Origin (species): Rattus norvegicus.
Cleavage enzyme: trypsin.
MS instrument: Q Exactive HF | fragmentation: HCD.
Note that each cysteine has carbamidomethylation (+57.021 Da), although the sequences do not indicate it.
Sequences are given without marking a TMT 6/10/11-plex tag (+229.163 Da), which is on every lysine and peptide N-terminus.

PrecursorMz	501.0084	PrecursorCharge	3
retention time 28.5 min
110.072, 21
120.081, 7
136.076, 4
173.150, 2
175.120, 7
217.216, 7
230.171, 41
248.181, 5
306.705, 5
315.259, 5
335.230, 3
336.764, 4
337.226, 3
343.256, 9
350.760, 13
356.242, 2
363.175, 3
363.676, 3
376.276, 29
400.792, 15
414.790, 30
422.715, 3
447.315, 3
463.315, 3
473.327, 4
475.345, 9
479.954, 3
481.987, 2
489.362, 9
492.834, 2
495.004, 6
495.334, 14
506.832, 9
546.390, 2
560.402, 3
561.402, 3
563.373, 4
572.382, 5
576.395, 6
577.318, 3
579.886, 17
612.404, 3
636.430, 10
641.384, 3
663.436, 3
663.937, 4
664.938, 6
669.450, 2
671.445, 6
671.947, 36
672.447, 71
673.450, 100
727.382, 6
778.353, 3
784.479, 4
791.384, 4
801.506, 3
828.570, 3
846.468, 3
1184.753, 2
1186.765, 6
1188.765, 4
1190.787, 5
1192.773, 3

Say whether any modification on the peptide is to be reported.
None to report.

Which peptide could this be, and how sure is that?
IKQPSLK
Chance of being right: 99%
Next best: none found

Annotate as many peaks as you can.
673.450: y4, 230.171: tag ion, 414.790: b3^2, 376.276: y1, 579.886: y6^2, 495.334: precursor-NH3^3, 350.760: b2^2, 343.256: b1, 506.832: b5^2, 489.362: y2, 495.004: precursor-H2O^3, 576.395: y3, 315.259: a1, 784.479: y5-NH3, 563.373: b6^2, 828.570: b3, 801.506: y5, 463.315: b4^2, 337.226: y4^2

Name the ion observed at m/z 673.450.
The peak at m/z 673.450 is assigned to y4, which represents the last 4 residues (PSLK), charge 1+.

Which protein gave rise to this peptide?
SPARC/osteonectin, cwcv and kazal like domains proteoglycan 2 (Spock2, A0ABK0M3A9), residues 121 to 127.

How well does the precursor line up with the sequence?
The theoretical value, m/z 501.0075, yields a relative error of +1.7 ppm.